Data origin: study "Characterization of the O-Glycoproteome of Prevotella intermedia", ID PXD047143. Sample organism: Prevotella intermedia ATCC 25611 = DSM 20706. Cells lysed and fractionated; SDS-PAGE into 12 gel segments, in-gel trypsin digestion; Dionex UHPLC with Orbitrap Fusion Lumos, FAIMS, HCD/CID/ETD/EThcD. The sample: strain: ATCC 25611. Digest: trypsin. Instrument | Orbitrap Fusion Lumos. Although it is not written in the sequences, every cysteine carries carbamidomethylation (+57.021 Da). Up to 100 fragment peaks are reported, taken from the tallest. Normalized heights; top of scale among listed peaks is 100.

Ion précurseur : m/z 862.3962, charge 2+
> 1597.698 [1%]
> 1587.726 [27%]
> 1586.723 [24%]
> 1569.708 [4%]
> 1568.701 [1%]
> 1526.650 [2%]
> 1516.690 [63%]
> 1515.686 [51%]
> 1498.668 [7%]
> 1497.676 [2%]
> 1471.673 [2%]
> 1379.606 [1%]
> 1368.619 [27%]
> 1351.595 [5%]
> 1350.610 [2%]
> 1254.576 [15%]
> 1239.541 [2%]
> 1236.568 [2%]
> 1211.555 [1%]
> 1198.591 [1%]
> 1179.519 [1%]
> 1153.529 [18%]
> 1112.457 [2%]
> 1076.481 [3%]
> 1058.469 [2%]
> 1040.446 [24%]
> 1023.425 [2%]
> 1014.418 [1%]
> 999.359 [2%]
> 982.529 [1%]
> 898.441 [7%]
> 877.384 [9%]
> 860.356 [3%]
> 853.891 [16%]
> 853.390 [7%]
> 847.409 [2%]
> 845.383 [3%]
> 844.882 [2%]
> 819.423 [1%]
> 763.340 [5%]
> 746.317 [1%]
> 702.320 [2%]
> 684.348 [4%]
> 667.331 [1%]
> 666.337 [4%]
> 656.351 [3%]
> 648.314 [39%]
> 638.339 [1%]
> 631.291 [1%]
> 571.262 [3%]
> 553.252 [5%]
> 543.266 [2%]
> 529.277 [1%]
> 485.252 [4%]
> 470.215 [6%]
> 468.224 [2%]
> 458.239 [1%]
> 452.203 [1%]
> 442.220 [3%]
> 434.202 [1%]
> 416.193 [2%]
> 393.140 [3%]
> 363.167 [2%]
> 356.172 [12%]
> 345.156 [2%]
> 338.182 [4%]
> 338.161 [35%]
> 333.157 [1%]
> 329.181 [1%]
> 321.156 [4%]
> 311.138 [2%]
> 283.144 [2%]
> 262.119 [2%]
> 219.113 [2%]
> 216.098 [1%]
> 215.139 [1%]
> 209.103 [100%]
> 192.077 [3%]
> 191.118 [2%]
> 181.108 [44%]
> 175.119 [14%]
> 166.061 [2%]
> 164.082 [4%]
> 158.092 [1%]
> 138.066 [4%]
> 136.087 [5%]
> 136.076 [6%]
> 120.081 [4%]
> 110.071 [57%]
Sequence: HAFNTLYNDYFYR (prob. 0.99)
PTMs: none
Elemental formula: C82H106N20O22
Mass error: -0.7 ppm
Explained intensity: 93%
Cleavages seen: 12 of 12
Fragment annotation: 175.119 = y(1), 338.182 = y(2), 485.252 = y(3), 648.314 = y(4), 763.340 = y(5), 877.384 = y(6), 1040.446 = y(7), 1153.529 = y(8), 1254.576 = y(9), 1368.619 = y(10), 1515.686 = y(11), 1586.723 = y(12), 209.103 = b(2), 356.172 = b(3), 470.215 = b(4), 571.262 = b(5), 684.348 = b(6), 847.409 = b(7), 1076.481 = b(9), 1239.541 = b(10), 158.092 = y(1)-NH3, 321.156 = y(2)-NH3, 468.224 = y(3)-NH3, 631.291 = y(4)-NH3, 746.317 = y(5)-NH3, 860.356 = y(6)-NH3, 1023.425 = y(7)-NH3, 1236.568 = y(9)-H2O, 1350.610 = y(10)-H2O, 1351.595 = y(10)-NH3, 1497.676 = y(11)-H2O, 1498.668 = y(11)-NH3, 1569.708 = y(12)-NH3, 338.161 = b(3)-H2O, 452.203 = b(4)-H2O, 553.252 = b(5)-H2O, 666.337 = b(6)-H2O, 1058.469 = b(9)-H2O, 181.108 = a(2), 442.220 = a(4), 543.266 = a(5), 656.351 = a(6), 1211.555 = a(10), 853.390 = precursor-H2O++, 853.891 = precursor-NH3++, 191.118 = AF-CO internal, 215.139 = TL internal, 216.098 = NT internal, 219.113 = AF internal, 262.119 = FN internal, 283.144 = YF-CO internal, 311.138 = YF internal, 329.181 = NTL internal, 333.157 = AFN internal, 345.156 = FNT-H2O internal, 363.167 = FNT internal, 393.140 = YND internal, 434.202 = AFNT internal, 110.071 = imm. H, 120.081 = imm. F, 136.076 = imm. Y, 1516.690 = y(11) isotope, 1587.726 = y(12) isotope